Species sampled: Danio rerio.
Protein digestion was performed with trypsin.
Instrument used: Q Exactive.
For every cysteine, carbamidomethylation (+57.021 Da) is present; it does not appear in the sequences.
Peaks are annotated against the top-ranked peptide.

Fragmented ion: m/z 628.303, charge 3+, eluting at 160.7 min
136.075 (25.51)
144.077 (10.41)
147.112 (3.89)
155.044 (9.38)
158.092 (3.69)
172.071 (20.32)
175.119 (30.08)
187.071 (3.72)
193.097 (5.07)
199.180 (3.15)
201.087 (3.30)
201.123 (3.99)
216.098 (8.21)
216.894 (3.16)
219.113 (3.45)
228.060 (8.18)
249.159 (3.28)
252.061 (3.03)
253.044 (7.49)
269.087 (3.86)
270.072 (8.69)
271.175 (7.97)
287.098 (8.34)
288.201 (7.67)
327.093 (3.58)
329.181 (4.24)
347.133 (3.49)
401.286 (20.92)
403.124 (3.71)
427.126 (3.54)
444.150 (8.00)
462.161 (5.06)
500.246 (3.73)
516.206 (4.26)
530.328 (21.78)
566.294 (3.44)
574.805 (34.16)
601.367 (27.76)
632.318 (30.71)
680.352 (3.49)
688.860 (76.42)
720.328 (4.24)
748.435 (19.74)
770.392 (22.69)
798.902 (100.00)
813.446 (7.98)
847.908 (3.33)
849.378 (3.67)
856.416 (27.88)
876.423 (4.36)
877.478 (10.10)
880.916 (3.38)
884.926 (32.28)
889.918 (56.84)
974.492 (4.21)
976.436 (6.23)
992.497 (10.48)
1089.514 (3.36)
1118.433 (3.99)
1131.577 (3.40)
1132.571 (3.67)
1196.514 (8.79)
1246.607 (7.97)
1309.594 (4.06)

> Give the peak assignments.
136.08 [Y immonium] | 144.08 [a_2] | 155.04 [b_2-NH3] | 158.09 [y_1-NH3] | 172.07 [b_2] | 175.12 [y_1] | 201.09 [internal AE] | 219.11 [internal FA] | 269.09 [b_3-H2O] | 270.07 [b_3-NH3] | 271.18 [y_2-NH3] | 287.10 [b_3] | 288.20 [y_2] | 327.09 [b_4-NH3] | 401.29 [y_3] | 500.25 [internal IDRD] | 516.21 [internal DRDE] | 530.33 [y_4] | 566.29 [y_9-NH3++] | 574.81 [y_9++] | 601.37 [y_5] | 632.32 [y_10++] | 680.35 [y_11-NH3++] | 688.86 [y_11++] | 748.44 [y_6] | 770.39 [y_12++] | 798.90 [y_13++] | 847.91 [y_14-NH3++] | 856.42 [y_14++] | 877.48 [y_7] | 884.93 [y_15++] | 974.49 [y_8-H2O] | 992.50 [y_8] | 1118.43 [b_10-NH3] | 1131.58 [y_9-NH3] | 1132.57 [y_9-NH3 isotope] | 1246.61 [y_10-NH3]

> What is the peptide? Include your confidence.
1. NGDGYIDRDEFAEIIR, probability 0.99